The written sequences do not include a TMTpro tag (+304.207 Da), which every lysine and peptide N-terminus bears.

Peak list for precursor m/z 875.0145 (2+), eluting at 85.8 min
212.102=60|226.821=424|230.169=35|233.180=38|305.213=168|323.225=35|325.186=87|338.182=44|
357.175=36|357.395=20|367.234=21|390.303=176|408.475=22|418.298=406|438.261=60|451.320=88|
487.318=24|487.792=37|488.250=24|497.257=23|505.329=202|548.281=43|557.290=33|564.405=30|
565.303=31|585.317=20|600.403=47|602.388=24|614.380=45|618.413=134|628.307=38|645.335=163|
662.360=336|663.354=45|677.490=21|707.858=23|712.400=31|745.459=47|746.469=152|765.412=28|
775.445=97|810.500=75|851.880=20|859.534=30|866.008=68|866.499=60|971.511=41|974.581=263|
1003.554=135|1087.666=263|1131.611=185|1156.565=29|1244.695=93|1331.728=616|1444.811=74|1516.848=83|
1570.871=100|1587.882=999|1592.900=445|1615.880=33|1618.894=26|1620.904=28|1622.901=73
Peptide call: ISIQEVIPNIYR, 99%
PTMs: only the fixed ones
Calculated mass: 1748.0157 Da
Explained intensity: 55%
Bonds covered: 8 of 11
Protein match: Probable potassium transport system protein Kup (kup, Q6MLL0)
Protein positions: 565-576
Species: Bdellovibrio bacteriovorus
Measured neutral mass: 1748.014 Da
Ion assignments:
mz,ion
1331.728,y11
418.298,b1
662.360,y5
974.581,b6
1087.666,b7
505.329,b2
1131.611,y9
390.303,a1
305.213,intact tag
645.335,y5-17
746.469,b4
1003.554,y8
618.413,b3
775.445,y6
1244.695,y10
325.186,int. IPN
866.008,p-18(2+)
866.499,p-17(2+)
212.102,int. PN
600.403,b3-18
338.182,y2
548.281,y4-17
357.175,int. QEV
565.303,y4
488.250,int. PNIY
487.318,b2-18

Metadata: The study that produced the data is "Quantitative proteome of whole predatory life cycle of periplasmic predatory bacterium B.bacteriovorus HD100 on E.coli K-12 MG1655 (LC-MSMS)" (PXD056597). Sampled organism(s): Bdellovibrio bacteriovorus HD100. Sample conditions: strain: HD100 and K-12 MG1655; material: cell pellet; genotype: wild type; medium: Ca/HEPES buffer. enzyme=trypsin. The data come from Orbitrap Fusion Lumos.